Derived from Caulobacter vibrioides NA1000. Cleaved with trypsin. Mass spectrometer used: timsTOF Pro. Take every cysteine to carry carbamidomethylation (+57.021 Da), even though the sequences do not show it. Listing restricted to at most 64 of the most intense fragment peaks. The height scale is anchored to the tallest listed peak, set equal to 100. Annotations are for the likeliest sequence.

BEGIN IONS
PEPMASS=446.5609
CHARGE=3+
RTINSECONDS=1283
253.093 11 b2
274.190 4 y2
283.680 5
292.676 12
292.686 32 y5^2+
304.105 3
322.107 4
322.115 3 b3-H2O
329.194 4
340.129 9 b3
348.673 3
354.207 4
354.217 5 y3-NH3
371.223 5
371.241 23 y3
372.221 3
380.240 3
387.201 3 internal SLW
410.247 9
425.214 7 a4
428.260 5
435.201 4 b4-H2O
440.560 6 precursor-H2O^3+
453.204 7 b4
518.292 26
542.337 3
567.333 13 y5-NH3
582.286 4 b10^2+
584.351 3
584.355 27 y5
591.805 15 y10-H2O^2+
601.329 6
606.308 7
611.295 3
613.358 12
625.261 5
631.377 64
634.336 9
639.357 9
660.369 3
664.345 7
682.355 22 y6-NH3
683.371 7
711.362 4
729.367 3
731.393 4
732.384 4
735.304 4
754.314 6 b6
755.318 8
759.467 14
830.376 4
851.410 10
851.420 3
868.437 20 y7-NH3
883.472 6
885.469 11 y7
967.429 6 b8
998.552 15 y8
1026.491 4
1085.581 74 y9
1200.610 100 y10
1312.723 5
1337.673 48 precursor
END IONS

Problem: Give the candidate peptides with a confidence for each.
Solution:
1) HDSLWDGRPVR | 99%